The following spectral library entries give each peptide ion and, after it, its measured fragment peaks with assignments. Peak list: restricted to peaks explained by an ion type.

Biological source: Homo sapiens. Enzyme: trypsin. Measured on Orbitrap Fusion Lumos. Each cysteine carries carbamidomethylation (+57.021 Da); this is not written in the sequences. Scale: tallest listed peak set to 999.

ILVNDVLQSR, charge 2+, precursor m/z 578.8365
175.118 : 103 (y1);
185.164 : 130 (int LV-CO);
199.180 : 566 (a2);
213.159 : 131 (int LV);
227.175 : 481 (b2);
262.150 : 68 (y2);
329.143 : 83 (int VND);
390.211 : 70 (y3);
465.759 : 130 (y8++);
503.293 : 275 (y4);
602.361 : 207 (y5);
717.388 : 212 (y6);
831.430 : 729 (y7);
930.501 : 999 (y8);
1043.580 : 129 (y9)
ID confidence: high, 99%

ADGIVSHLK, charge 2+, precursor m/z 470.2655
110.071 : 236 (imm H);
129.102 : 179 (y1-H2O);
130.086 : 74 (y1-NH3);
147.112 : 196 (y1);
159.076 : 215 (a2);
187.071 : 301 (b2);
244.092 : 346 (b3);
260.197 : 134 (y2);
324.166 : 203 (int VSH);
338.183 : 239 (int SHL);
397.257 : 131 (y3);
437.251 : 106 (int IVSH);
484.287 : 513 (y4);
583.356 : 999 (y5);
696.440 : 100 (y6);
753.461 : 498 (y7);
868.489 : 172 (y8)
ID confidence: high, 99%